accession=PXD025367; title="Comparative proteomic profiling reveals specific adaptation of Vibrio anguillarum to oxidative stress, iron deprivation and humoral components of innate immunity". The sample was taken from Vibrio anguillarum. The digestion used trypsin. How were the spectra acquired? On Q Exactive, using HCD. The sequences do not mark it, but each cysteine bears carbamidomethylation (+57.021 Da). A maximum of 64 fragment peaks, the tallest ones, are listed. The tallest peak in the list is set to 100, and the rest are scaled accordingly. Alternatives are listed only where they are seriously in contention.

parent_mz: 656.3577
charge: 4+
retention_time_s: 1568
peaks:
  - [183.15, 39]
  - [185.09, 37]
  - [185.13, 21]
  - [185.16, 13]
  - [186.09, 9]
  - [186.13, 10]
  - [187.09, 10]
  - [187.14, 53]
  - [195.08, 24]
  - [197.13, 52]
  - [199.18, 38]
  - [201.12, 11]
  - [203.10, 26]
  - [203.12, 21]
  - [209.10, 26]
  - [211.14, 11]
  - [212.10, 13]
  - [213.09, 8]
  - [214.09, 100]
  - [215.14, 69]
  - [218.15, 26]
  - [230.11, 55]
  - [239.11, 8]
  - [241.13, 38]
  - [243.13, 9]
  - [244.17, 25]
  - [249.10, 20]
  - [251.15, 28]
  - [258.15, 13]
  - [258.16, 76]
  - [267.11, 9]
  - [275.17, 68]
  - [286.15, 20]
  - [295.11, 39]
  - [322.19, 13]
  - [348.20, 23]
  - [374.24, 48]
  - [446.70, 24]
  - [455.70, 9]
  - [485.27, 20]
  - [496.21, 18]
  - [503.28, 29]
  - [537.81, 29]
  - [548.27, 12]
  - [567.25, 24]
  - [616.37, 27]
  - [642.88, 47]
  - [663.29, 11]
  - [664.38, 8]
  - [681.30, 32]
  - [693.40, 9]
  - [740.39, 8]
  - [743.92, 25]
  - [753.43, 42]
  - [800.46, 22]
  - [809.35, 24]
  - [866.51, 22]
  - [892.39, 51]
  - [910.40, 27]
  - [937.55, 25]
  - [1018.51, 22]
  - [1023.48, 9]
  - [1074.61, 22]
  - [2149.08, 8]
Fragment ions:
ion	m/z
internal TL	215.14
y3	275.17
b2	230.11
internal TL-CO	187.14
internal TL-H2O	197.13
b8-H2O	892.39
y4	374.24
y12++	642.88
y7	753.43
internal PL-CO	183.15
internal TT-H2O	185.09
b6	681.30
y10++	537.81
y5	503.28
internal LH	251.15
y6	616.37
b8	910.40
y2	218.15
internal HA	209.10
internal TT	203.10
y9	937.55
y14++	743.92
b8-H2O++	446.70
b5	567.25
b7	809.35
internal PLH	348.20
y15++	800.46
y10	1074.61
y8	866.51
internal AL	185.13
internal EH-H2O	249.10
y5-H2O	485.27
b4	496.21
b2-H2O	212.10
y3-NH3	258.15
internal LHA	322.19
internal PL	211.14
y2-NH3	201.12
internal EH	267.11
internal IE	243.13
b9	1023.48
b8++	455.70
internal AN	186.09
y13++	693.40
b2-NH3	213.09
internal EH-CO	239.11
Match: TQEHANQTLLTTPLHALHIEVGAK (confident)
PTMs: none
Chemical formula: C115H188N34O36
Explained intensity: 72%
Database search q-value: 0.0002
Source protein: aminomethyltransferase (gcvT, A0ABR9Z0S1)
Protein's organism: Vibrio anguillarum
Precursor neutral mass: 2621.402 Da